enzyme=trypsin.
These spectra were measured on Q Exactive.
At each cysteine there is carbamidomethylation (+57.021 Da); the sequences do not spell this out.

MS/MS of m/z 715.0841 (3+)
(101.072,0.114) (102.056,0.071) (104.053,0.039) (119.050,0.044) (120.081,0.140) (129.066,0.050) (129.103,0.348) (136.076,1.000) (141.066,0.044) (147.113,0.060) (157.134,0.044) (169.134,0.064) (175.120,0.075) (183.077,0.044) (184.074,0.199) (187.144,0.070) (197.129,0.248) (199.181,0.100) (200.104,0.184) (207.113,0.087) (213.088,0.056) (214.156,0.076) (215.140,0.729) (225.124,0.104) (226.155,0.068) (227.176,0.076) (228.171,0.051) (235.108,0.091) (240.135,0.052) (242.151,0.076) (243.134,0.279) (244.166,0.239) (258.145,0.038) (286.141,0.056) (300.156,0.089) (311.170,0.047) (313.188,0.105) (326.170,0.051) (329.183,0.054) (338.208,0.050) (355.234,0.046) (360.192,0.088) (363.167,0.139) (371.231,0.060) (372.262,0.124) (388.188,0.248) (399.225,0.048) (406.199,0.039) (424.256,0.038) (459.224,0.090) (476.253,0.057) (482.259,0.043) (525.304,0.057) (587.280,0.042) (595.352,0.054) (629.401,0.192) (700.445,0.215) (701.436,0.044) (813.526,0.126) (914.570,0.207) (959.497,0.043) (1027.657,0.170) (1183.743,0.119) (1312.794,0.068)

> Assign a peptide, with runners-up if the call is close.
1. ELYAQLLEGVLTLAGTVKPK | 99%

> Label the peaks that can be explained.
imm Q	101.07
a(1)	102.06
internal-AG	129.07
y(1)-H2O	129.10
imm Y	136.08
y(1)	147.11
internal-LL-CO	199.18
internal-AQ	200.10
internal-YA-CO	207.11
internal-QL-CO	214.16
a(2)	215.14
b(2)-H2O	225.12
y(2)-H2O	226.16
internal-LL	227.18
internal-VK	228.17
internal-YA	235.11
internal-GTV-H2O	240.14
internal-QL	242.15
b(2)	243.13
y(2)	244.17
internal-GTV	258.15
internal-EGV	286.14
internal-LEG	300.16
internal-AQL	313.19
internal-AGTV	329.18
y(3)-NH3	355.23
internal-YAQ	363.17
internal-GVLT	371.23
y(3)	372.26
b(3)-H2O	388.19
internal-LEGV	399.23
b(3)	406.20
b(4)-H2O	459.22
internal-LYAQ	476.25
b(5)-H2O	587.28
y(6)	629.40
y(7)	700.45
y(8)	813.53
y(9)	914.57
y(10)	1027.66
y(12)	1183.74
y(13)	1312.79

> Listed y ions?
y1, y2, y3, y6, y7, y8, y9, y10, y12 and y13.

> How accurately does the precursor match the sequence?
m/z (calc) = 715.0839; error = +0.2 ppm.

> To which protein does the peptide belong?
U3 small nucleolar RNA-associated protein 10 (rbg-5, Q7RZM8), residues 1219 to 1238.